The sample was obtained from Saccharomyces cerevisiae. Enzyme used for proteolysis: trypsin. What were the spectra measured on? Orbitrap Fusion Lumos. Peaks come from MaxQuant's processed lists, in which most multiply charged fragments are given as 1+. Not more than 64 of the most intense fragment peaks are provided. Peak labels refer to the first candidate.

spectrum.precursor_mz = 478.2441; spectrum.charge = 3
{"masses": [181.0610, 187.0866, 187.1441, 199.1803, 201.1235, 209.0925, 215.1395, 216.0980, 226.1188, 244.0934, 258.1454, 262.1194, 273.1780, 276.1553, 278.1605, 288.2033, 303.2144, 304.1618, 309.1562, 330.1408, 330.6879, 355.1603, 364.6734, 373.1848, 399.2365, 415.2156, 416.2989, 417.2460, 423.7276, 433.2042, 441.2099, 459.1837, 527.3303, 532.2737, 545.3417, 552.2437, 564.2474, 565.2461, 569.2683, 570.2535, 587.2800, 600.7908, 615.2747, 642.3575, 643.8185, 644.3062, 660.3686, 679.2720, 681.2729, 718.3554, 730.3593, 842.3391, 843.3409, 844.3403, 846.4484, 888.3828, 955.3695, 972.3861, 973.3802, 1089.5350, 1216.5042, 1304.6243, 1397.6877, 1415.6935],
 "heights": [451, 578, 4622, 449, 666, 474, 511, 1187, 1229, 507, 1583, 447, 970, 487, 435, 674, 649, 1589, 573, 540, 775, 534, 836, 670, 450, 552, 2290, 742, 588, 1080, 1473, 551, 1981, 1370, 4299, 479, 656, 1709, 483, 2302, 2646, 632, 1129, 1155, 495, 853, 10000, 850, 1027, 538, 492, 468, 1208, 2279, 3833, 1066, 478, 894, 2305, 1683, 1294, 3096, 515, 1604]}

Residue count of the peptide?
Its length is 11 residues.

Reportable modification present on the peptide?
The answer is no.

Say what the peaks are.
- 303.2144: y2 +RK
- 416.2989: y3 +L
- 545.3417: y4 +E
- 273.1780: y4++
- 660.3686: y5 +D
- 330.6879: y5++
- 846.4484: y6 +W
- 423.7276: y6++
- 1089.5350: y8 +NE
- 1304.6243: y10 +SQ
- 587.2800: b5
- 888.3828: b7 +WD
- 527.3303: y4-H2O
- 642.3575: y5-H2O
- 415.2156: y6-NH3++
- 600.7908: y9-NH3++
- 644.3062: y10-NH3++
- 441.2099: b4-NH3
- 569.2683: b5-H2O
- 570.2535: b5-NH3
- 216.0980: internal SQ
- 244.0934: internal NE
- 330.1408: internal SQN
- 399.2365: internal ELR
- 459.1837: internal SQNE

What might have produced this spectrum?
KSQNEWDELRK
How sure: confident, 99%
Close rivals: none

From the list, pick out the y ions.
y2, y3, y4, y5, y6, y8 and y10.

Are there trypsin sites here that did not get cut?
2 altogether: after K1 and R10.

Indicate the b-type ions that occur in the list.
b5 and b7.

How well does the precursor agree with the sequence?
The m/z calculates to 478.2442, so the error is -0.1 ppm.